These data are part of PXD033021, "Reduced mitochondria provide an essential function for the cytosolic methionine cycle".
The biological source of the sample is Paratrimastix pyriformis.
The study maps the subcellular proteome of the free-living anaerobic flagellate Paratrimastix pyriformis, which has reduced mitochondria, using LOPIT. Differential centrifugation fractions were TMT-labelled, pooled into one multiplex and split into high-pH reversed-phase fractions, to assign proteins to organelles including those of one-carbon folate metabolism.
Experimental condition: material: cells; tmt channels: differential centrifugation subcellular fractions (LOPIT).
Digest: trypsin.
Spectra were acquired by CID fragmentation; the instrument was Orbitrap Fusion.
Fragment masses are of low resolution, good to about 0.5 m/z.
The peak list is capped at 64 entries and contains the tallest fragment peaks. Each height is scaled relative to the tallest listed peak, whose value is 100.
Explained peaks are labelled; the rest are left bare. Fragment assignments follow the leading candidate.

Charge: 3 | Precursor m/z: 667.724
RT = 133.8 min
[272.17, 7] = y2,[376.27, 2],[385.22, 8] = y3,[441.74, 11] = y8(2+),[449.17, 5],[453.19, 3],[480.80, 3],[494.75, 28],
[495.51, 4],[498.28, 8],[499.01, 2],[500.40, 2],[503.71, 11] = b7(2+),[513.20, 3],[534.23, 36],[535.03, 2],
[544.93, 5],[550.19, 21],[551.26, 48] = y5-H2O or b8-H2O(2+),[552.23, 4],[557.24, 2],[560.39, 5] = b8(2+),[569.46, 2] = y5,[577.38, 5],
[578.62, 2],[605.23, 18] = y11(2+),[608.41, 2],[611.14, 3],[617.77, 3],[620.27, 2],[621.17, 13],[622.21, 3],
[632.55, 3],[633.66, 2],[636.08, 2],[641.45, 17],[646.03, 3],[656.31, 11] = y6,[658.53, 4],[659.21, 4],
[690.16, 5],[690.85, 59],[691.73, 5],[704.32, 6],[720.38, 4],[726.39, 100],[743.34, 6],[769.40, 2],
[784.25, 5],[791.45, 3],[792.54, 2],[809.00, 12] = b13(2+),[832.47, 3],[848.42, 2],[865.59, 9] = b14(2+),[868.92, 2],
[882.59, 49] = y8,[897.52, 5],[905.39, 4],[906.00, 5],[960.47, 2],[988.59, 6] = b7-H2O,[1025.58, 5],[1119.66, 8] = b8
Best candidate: [TMT6plex]-YVATQLTLPESAILPR - 0.99
Monoisotopic mass: 2000.1509 Da; Bonds covered: 7 of 15; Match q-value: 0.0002; Taxon: Paratrimastix pyriformis